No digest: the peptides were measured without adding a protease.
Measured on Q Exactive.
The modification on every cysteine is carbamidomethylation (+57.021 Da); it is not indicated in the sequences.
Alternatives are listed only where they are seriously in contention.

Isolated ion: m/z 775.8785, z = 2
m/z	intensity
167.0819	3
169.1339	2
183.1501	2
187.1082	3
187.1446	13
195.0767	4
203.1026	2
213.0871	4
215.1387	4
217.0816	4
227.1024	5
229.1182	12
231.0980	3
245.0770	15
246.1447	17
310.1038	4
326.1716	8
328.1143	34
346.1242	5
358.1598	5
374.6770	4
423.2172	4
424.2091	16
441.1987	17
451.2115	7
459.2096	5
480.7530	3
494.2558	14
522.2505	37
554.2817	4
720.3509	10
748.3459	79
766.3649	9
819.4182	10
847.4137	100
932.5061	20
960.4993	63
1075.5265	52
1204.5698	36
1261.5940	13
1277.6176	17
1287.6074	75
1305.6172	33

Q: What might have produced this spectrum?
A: RYMAPEVLDETIN
Match probability: 99%

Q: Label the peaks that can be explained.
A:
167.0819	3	?
169.1339	2	?
183.1501	2	?
187.1082	3	?
187.1446	13	TI-CO internal
195.0767	4	?
203.1026	2	ET-CO internal
213.0871	4	ET-H2O internal
215.1387	4	TI internal
217.0816	4	DE-CO internal
227.1024	5	PE internal
229.1182	12	y2-NH3
231.0980	3	ET internal
245.0770	15	DE internal
246.1447	17	y2
310.1038	4	?
326.1716	8	PEV internal
328.1143	34	DET-H2O internal
346.1242	5	DET internal
358.1598	5	LDE internal
374.6770	4	b6++
423.2172	4	a3
424.2091	16	b7++
441.1987	17	?
451.2115	7	b3
459.2096	5	y4-NH3
480.7530	3	b8++
494.2558	14	a4
522.2505	37	b4
554.2817	4	PEVLD internal
720.3509	10	a6
748.3459	79	b6
766.3649	9	?
819.4182	10	a7
847.4137	100	b7
932.5061	20	a8
960.4993	63	b8
1075.5265	52	b9
1204.5698	36	b10
1261.5940	13	?
1277.6176	17	a11
1287.6074	75	b11-H2O
1305.6172	33	b11

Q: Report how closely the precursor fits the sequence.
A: Taking 775.8796 as the calculated m/z, the error equals -1.4 ppm.